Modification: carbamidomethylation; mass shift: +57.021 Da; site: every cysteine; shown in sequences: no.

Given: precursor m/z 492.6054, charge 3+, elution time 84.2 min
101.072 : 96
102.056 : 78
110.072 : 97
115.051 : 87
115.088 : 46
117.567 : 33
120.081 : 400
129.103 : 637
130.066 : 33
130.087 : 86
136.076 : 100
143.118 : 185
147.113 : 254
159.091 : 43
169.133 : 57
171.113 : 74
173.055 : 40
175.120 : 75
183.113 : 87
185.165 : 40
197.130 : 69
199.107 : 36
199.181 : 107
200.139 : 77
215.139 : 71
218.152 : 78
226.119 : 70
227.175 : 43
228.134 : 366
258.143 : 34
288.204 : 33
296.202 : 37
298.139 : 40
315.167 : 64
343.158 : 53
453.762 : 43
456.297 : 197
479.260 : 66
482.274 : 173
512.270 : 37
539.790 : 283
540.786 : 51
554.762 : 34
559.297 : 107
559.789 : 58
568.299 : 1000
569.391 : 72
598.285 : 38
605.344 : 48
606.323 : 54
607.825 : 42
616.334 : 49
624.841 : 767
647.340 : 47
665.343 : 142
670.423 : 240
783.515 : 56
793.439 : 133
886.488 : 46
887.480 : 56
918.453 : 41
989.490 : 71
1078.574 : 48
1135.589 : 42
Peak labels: 568.299 (y10++), 624.841 (y11++), 129.103 (y1-H2O), 120.081 (immonium F), 228.134 (b3), 539.790 (y9++), 147.113 (y1), 143.118 (int GL-CO), 482.274 (y8++), 665.343 (y5), 793.439 (y6), 199.181 (int LL-CO), 559.297 (y10-H2O++), 115.051 (b2), 183.113 (y3++), 130.087 (y1-NH3), 218.152 (y2), 200.139 (a3), 171.113 (int GL), 479.260 (y4), 559.789 (y10-NH3++), 616.334 (y11-NH3++), 1078.574 (y9), 159.091 (immonium W), 227.175 (int LL), 453.762 (y7++), 1135.589 (y10), 173.055 (int GD)
Peptide: GGLLGDGIKWNFAK
Estimated probability: 0.99
Could also be: none
Elemental formula: C69H106N18O18 | Calculated mass: 1474.7932 Da | Precursor mass error: +0.8 ppm | Intensity explained: 71% | Cleavages seen: 12 of 13 | Observed mass: 1474.794 Da

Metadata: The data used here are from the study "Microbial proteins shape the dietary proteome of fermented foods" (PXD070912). Conditions of this sample: material: tempeh; extract: SDS lysate, S-Trap tryptic peptides. Digest: trypsin. Note that the data were acquired on Orbitrap Exploris 480 with HCD fragmentation.